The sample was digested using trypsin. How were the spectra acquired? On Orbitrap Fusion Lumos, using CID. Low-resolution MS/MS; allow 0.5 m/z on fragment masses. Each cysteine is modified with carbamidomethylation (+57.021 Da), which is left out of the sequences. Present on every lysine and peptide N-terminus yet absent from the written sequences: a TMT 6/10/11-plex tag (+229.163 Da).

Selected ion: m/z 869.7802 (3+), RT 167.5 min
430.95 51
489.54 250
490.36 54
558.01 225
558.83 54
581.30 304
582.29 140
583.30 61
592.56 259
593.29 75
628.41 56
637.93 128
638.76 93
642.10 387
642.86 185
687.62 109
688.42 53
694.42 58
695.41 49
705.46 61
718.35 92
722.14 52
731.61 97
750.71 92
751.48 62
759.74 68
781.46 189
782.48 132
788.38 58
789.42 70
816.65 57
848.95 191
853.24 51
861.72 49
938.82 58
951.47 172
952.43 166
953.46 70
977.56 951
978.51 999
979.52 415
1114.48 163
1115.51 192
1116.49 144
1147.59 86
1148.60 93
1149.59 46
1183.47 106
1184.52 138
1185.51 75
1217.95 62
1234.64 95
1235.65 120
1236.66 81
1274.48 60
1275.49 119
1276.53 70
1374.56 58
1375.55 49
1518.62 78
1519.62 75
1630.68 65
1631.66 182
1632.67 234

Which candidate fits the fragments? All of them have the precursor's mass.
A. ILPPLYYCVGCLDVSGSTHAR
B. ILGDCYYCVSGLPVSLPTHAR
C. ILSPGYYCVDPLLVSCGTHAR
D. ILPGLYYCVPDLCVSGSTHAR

Candidate B.

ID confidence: 99%
Labelled peaks: y5 581.30, y6 694.42, y7 781.46, y9 977.56, y9^2 489.54, y11 1147.59, y12 1234.64, y19^3 718.35, b4 628.41, b5 788.38, b6 951.47, b7 1114.48, b7^2 558.01, b8 1274.48, b8^2 637.93, b12 1630.68, y5+i 582.29